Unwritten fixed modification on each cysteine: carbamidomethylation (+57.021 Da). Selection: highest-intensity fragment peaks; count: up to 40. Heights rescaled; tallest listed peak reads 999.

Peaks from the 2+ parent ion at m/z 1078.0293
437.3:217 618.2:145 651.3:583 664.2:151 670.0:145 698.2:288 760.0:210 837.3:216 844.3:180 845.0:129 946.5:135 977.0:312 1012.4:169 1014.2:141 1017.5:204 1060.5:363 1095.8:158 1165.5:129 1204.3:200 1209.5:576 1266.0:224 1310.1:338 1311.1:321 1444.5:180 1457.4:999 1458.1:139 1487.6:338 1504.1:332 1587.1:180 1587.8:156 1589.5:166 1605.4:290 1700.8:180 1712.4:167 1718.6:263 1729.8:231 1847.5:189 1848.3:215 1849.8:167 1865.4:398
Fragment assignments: y11 (1457.4), y5 (651.3), y9 (1209.5), b10 (1060.5), b13-NH3 (1487.6), y10 (1310.1), y10+i (1311.1), y16-H2O^2 (977.0), b14 (1605.4), b7 (698.2), b15 (1718.6), y14 (1729.8), y3 (437.3), y6 (837.3), b15-H2O (1700.8), b9 (946.5), b8 (845.0)
Best candidate: AIQLSNAFTNEEWTLFDR [99%]
Formula: C97H143N25O31
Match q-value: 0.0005
Species: Trichococcus patagoniensis

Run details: Material from Trichococcus patagoniensis was analysed. Experimental condition: strain: DSM 18806T; material: cells; treatment: growth at 30 °C; extract: French press lysate, in-gel tryptic digest; fraction: gel slice b. The peptides result from digestion with trypsin. How were the spectra acquired? On LTQ Orbitrap, using CID. Fragment m/z values are accurate only to about 0.5.